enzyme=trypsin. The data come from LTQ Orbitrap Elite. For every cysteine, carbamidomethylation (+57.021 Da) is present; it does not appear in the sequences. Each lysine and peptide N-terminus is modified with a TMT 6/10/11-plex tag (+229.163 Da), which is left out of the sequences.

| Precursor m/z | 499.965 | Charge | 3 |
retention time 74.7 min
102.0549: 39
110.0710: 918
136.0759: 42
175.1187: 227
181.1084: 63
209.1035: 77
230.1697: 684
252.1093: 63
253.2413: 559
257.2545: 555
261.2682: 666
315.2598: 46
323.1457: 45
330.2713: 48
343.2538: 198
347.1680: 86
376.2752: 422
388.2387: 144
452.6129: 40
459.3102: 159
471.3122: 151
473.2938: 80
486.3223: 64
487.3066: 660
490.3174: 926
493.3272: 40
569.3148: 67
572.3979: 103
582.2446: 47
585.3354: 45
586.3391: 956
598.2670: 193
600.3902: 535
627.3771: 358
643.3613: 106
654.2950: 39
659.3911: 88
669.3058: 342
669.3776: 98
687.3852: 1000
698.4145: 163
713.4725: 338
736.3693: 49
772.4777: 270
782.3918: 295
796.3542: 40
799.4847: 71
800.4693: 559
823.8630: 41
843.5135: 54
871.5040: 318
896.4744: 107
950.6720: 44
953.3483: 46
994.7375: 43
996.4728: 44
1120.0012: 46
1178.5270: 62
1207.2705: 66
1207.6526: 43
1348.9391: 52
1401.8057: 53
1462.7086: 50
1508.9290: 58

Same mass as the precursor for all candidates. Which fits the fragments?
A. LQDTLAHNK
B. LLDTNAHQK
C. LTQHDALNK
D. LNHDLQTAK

The peptide is LQDTLAHNK (A). Matched ions (b and y): 10 for A, 2 for B, 3 for C and 2 for D.

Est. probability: 99%
Matched peaks:
ion	m/z
Imm-H	110.0710
int(AH-CO)	181.1084
int(AH)	209.1035
cleaved tag	230.1697
int(HN)	252.1093
a1	315.2598
int(AHN)	323.1457
b1	343.2538
y1	376.2752
b2	471.3122
y2-NH3	473.2938
y2	490.3174
b3-NH3	569.3148
b3	586.3391
y3	627.3771
a4	659.3911
b4-H2O	669.3776
b4	687.3852
y4	698.4145
a5	772.4777
b5	800.4693
a6	843.5135
b6	871.5040